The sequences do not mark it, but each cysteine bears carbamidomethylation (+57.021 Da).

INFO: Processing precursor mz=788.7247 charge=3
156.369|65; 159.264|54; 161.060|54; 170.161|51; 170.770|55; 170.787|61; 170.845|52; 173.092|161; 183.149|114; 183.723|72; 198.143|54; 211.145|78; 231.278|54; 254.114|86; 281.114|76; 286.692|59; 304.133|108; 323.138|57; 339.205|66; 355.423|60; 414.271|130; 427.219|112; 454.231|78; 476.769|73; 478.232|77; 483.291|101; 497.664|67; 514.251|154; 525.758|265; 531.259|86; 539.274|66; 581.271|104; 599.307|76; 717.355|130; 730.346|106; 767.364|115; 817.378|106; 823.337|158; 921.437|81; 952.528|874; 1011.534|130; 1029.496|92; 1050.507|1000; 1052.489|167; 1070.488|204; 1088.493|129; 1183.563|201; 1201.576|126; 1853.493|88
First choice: unidentified

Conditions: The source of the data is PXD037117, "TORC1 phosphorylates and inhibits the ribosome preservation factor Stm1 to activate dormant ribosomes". The study covers Saccharomyces cerevisiae and Homo sapiens. Sample details: extract: phosphopeptides (Fe(III)-IMAC enrichment). MS/MS acquired on Orbitrap Fusion Lumos.